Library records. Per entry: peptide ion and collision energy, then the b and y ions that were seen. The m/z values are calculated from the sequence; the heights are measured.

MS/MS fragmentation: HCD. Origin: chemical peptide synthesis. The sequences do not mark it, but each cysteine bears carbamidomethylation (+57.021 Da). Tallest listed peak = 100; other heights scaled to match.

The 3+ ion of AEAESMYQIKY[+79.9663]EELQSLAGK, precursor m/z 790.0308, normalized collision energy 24
201.087 (49) b2
204.134 (6) y2
272.124 (13) b3
275.171 (5) y3
401.167 (8) b4
475.287 (8) y5
488.199 (2) b5
603.346 (10) y6
619.239 (1) b6
673.324 (12) y11²⁺
697.789 (2) b11²⁺
716.430 (9) y7
729.866 (9) y12²⁺
762.310 (6) b12²⁺
782.303 (2) b7
793.895 (5) y13²⁺
826.831 (6) b13²⁺
845.473 (9) y8
875.427 (21) y14²⁺
883.373 (4) b14²⁺
910.361 (1) b8
940.947 (16) y15²⁺
984.463 (46) y16²⁺
990.918 (1) b16²⁺
1023.445 (2) b9
1048.984 (28) y17²⁺
1082.979 (2) b18²⁺
1084.503 (100) y18²⁺
1149.024 (4) y19²⁺
1217.545 (4) y10

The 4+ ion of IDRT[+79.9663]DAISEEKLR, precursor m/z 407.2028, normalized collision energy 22
175.119 (1) y1
229.118 (2) b2
273.174 (6) y4²⁺
283.620 (1) b4²⁺
288.203 (3) y2
337.695 (2) y5²⁺
341.134 (5) b5²⁺
381.211 (23) y6²⁺
385.219 (2) b3
416.298 (2) y3
437.753 (17) y7²⁺
466.564 (13) y11³⁺
473.272 (9) y8²⁺
504.907 (100) y12³⁺
530.785 (3) y9²⁺
541.232 (3) b9²⁺
545.341 (3) y4
674.383 (4) y5
681.260 (2) b5
752.297 (5) b6
761.415 (9) y6

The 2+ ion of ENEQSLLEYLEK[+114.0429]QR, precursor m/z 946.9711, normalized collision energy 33
175.119 (12) y1
244.093 (17) b2
303.178 (12) y2
373.135 (12) b3
501.194 (4) b4
545.315 (27) y3
588.226 (6) b5
674.358 (35) y4
701.310 (4) b6
787.442 (39) y5
814.394 (3) b7
943.437 (2) b8
950.505 (80) y6
1079.548 (98) y7
1192.632 (100) y8
1305.716 (38) y9
1392.748 (53) y10
1520.807 (11) y11
1649.849 (2) y12

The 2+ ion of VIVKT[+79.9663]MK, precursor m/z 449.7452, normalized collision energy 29
147.113 (23) y1
213.160 (66) b2
278.153 (16) y2
312.228 (6) b3
343.669 (11) y5²⁺
400.211 (50) y6²⁺
440.323 (4) b4
459.167 (4) y3
587.262 (22) y4
686.331 (100) y5
799.415 (18) y6

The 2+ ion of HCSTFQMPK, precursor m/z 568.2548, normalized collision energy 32
147.113 (12) y1
244.166 (100) y2
298.097 (40) b2
317.126 (3) b5²⁺
375.206 (18) y3
381.155 (4) b6²⁺
385.129 (3) b3
486.177 (6) b4
499.725 (2) y8²⁺
503.265 (4) y4
633.245 (12) b5
751.381 (5) y6
761.304 (36) b6
838.413 (34) y7
892.344 (29) b7
998.443 (39) y8

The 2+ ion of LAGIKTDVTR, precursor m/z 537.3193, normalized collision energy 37
175.119 (23) y1
185.128 (28) b2
242.150 (58) b3
276.167 (6) y2
355.234 (2) b4
360.206 (29) y6²⁺
375.235 (42) y3
416.748 (4) y7²⁺
445.259 (22) y8²⁺
480.777 (47) y9²⁺
490.262 (20) y4
591.310 (90) y5
699.404 (3) b7
719.405 (100) y6
832.489 (10) y7
889.510 (49) y8
960.547 (15) y9

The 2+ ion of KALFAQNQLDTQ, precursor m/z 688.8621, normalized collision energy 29
147.076 (100) y1
200.139 (6) b2
248.124 (95) y2
313.223 (21) b3
363.151 (13) y3
387.219 (8) b7²⁺
451.248 (16) b8²⁺
460.292 (31) b4
476.235 (7) y4
507.790 (5) b9²⁺
531.329 (22) b5
565.304 (6) b10²⁺
604.294 (2) y5
615.828 (13) b11²⁺
659.388 (23) b6
718.337 (4) y6
773.430 (12) b7
846.395 (1) y7
901.489 (28) b8
917.432 (2) y8
1014.573 (33) b9
1064.501 (2) y9
1129.600 (42) b10
1230.648 (13) b11

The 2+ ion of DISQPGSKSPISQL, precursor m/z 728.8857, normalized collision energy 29
132.102 (2) y1
229.118 (49) b2
260.160 (8) y2
316.150 (10) b3
347.193 (13) y3
444.209 (7) b4
507.285 (13) y10²⁺
541.262 (2) b5
555.793 (1) b11²⁺
557.329 (13) y5
598.283 (8) b6
644.361 (5) y6
685.315 (2) b7
772.456 (4) y7
859.488 (2) y8
900.442 (11) b9
916.510 (5) y9
1013.563 (100) y10
1110.579 (12) b11
1197.611 (4) b12
1228.653 (2) y12

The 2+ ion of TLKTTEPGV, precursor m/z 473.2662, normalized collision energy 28
118.086 (11) y1
175.108 (6) y2
215.139 (12) b2
272.160 (100) y3
273.168 (9) b5²⁺
337.690 (2) b6²⁺
343.234 (3) b3
386.216 (4) b7²⁺
401.203 (1) y4
414.727 (2) b8²⁺
444.282 (5) b4
545.329 (3) b5
674.372 (47) b6
731.393 (40) y7
828.446 (15) b8
844.477 (3) y8

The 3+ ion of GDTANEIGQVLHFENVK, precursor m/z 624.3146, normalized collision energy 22
173.056 (8) b2
274.103 (14) b3
345.140 (10) b4
387.201 (2) y6²⁺
459.183 (4) b5
493.277 (2) y8²⁺
557.306 (4) y9²⁺
585.817 (63) y10²⁺
588.226 (6) b6
618.304 (100) b12²⁺
642.359 (55) y11²⁺
701.310 (4) b7
706.880 (33) y12²⁺
763.902 (96) y13²⁺
773.394 (18) y6
799.420 (37) y14²⁺
849.944 (16) y15²⁺
886.478 (27) y7

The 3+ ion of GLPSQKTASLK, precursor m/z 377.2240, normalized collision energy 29
147.113 (24) y1
171.113 (21) b2
260.160 (2) y5²⁺
260.197 (5) y2
347.229 (8) y3
355.198 (2) b4
388.237 (2) y7²⁺
418.266 (10) y4
431.753 (33) y8²⁺
480.280 (100) y9²⁺
519.314 (22) y5
611.351 (2) b6
647.409 (24) y6
775.467 (14) y7
862.499 (32) y8

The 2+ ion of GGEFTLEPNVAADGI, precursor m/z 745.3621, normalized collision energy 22
115.050 (1) b2
132.102 (5) y1
189.123 (15) y2
244.093 (7) b3
304.150 (13) y3
375.187 (5) y4
391.161 (5) b4
446.225 (13) y5
492.209 (7) b5
545.293 (3) y6
605.293 (18) b6
734.336 (43) b7
756.389 (100) y8
885.431 (24) y9
945.431 (2) b9
998.515 (4) y10
1044.500 (8) b10
1099.563 (4) y11
1115.537 (6) b11
1186.574 (5) b12
1301.601 (4) b13
1358.622 (2) b14

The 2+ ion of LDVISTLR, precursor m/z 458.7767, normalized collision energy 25
175.119 (3) y1
229.118 (53) b2
288.203 (2) y2
328.187 (39) b3
344.721 (6) y6²⁺
389.251 (9) y3
441.271 (3) b4
476.283 (100) y4
589.367 (91) y5
688.435 (71) y6
803.462 (40) y7

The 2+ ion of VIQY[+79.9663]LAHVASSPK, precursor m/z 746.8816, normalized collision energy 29
147.113 (7) y1
213.160 (20) b2
244.166 (51) y2
331.198 (15) y3
341.218 (21) b3
418.230 (14) y4
489.267 (29) y5
576.776 (9) y10²⁺
584.248 (31) b4
588.335 (20) y6
640.805 (100) y11²⁺
697.332 (64) b5
725.394 (47) y7
768.369 (10) b6
796.431 (54) y8
905.428 (21) b7
909.515 (36) y9
1004.497 (18) b8
1075.534 (14) b9
1152.545 (45) y10
1249.598 (5) b11
1280.604 (24) y11